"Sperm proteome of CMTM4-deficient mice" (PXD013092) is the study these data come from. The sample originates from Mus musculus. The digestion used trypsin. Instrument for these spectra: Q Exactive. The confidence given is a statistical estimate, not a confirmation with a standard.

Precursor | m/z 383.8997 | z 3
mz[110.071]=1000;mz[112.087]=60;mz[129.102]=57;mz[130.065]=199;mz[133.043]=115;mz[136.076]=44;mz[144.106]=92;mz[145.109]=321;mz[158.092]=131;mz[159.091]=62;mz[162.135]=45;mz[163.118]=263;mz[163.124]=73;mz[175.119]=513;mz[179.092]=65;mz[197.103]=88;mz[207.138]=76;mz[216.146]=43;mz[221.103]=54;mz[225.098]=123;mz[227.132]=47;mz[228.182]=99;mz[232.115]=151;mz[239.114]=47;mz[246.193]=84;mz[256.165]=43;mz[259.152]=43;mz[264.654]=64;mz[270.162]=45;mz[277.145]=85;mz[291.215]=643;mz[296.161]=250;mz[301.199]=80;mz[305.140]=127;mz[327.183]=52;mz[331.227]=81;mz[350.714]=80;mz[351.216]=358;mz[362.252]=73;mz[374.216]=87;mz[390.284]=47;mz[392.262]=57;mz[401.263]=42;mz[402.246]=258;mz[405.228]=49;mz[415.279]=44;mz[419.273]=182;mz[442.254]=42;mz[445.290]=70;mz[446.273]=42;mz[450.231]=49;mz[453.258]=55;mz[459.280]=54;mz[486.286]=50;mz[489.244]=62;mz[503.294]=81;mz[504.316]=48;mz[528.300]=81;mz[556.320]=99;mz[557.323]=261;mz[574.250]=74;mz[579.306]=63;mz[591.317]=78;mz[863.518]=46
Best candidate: (itraq4)-NTEITK(itraq4)R
Confidence in the match: fairly confident, 85%
Mods: an iTRAQ 4-plex tag on the N-terminus and an iTRAQ 4-plex tag on K6
Chemical formula: C43[13C]6H88N14[15N]2O15
Matched intensity: 16%
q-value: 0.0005
Source protein: UPAR/Ly6 domain-containing protein (Gm34531, A0ABA7IXG5)
Protein's organism: Mus musculus
Neutral mass: 1148.677 Da
Peak annotations:
mz[110.071]=1000 "unknown";mz[112.087]=60 "immonium R-NH3";mz[129.102]=57 "unknown";mz[130.065]=199 "unknown";mz[133.043]=115 "unknown";mz[136.076]=44 "unknown";mz[144.106]=92 "unknown";mz[145.109]=321 "cleaved tag";mz[158.092]=131 "y1-NH3";mz[159.091]=62 "unknown";mz[162.135]=45 "unknown";mz[163.118]=263 "unknown";mz[163.124]=73 "unknown";mz[175.119]=513 "y1";mz[179.092]=65 "unknown";mz[197.103]=88 "unknown";mz[207.138]=76 "unknown";mz[216.146]=43 "unknown";mz[221.103]=54 "unknown";mz[225.098]=123 "unknown";mz[227.132]=47 "unknown";mz[228.182]=99 "unknown";mz[232.115]=151 "unknown";mz[239.114]=47 "unknown";mz[246.193]=84 "unknown";mz[256.165]=43 "unknown";mz[259.152]=43 "b1";mz[264.654]=64 "unknown";mz[270.162]=45 "unknown";mz[277.145]=85 "unknown";mz[291.215]=643 "unknown";mz[296.161]=250 "unknown";mz[301.199]=80 "unknown";mz[305.140]=127 "unknown";mz[327.183]=52 "unknown";mz[331.227]=81 "y4++";mz[350.714]=80 "unknown";mz[351.216]=358 "unknown";mz[362.252]=73 "unknown";mz[374.216]=87 "unknown";mz[390.284]=47 "unknown";mz[392.262]=57 "unknown";mz[401.263]=42 "unknown";mz[402.246]=258 "unknown";mz[405.228]=49 "unknown";mz[415.279]=44 "unknown";mz[419.273]=182 "unknown";mz[442.254]=42 "unknown";mz[445.290]=70 "unknown";mz[446.273]=42 "y6++";mz[450.231]=49 "unknown";mz[453.258]=55 "unknown";mz[459.280]=54 "unknown";mz[486.286]=50 "unknown";mz[489.244]=62 "b3";mz[503.294]=81 "unknown";mz[504.316]=48 "unknown";mz[528.300]=81 "unknown";mz[556.320]=99 "unknown";mz[557.323]=261 "unknown";mz[574.250]=74 "unknown";mz[579.306]=63 "unknown";mz[591.317]=78 "unknown";mz[863.518]=46 "unknown"